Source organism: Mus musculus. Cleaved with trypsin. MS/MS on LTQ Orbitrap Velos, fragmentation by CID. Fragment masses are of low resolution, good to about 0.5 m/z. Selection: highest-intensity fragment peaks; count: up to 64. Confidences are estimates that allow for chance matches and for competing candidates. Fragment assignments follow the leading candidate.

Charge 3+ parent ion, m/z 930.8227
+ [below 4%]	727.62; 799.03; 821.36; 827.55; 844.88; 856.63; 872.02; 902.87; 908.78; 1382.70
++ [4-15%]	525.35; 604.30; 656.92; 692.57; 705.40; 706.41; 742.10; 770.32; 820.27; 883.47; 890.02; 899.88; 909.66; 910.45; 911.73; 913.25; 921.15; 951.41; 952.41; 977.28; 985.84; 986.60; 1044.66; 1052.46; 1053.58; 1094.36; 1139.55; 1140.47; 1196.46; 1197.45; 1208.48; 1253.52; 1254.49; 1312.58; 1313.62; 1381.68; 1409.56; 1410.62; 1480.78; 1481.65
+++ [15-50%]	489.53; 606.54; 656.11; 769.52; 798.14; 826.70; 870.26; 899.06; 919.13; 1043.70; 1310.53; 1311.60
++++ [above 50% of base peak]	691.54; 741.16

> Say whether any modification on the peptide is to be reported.
The answer is yes: a TMT 6/10/11-plex tag on the N-terminus, a TMT 6/10/11-plex tag on K1, N-ethylmaleimide on C19 and a TMT 6/10/11-plex tag on K20.

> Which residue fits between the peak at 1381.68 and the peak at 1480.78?
Here the gap is 99.10, a match for valine (V) with its residue mass of 99.07.

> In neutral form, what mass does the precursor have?
The neutral mass is 2789.446 Da, from (m/z − 1.00728) × 3.

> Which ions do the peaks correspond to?
604.30 (y2) | 820.27 (y4) | 951.41 (y5) | 1052.46 (y6) | 1139.55 (y7) | 1196.46 (y8) | 1253.52 (y9) | 1310.53 (y10) | 1409.56 (y11) | 872.02 (y14²⁺) | 489.53 (b5²⁺) | 606.54 (b7²⁺) | 1381.68 (b9) | 691.54 (b9²⁺) | 1480.78 (b10) | 769.52 (b11²⁺) | 798.14 (b12²⁺) | 826.70 (b13²⁺) | 870.26 (b14²⁺) | 1043.70 (b17²⁺) | 1094.36 (b18²⁺) | 911.73 (b15-H2O²⁺) | 656.11 (y10²⁺ or b8²⁺) | 705.40 (y3 or y11²⁺) | 741.16 (b10²⁺ or y12²⁺) | 821.36 (y4 M+1) | 952.41 (y5 M+1) | 1053.58 (y6 M+1) | 1311.60 (y10 M+1) | 1382.70 (b9 M+1) | 1410.62 (y11 M+1)

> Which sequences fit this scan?
1. [TMT6plex]-K[TMT6plex]GAFDAYVAVGGGSTMDTC[Nethylmaleimide]K[TMT6plex], 99%

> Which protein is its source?
Hydroxyacid-oxoacid transhydrogenase, mitochondrial (Adhfe1, Q8R0N6), residues 126 to 145.

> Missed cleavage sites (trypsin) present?
Cleavage was missed after K1, for a total of 1.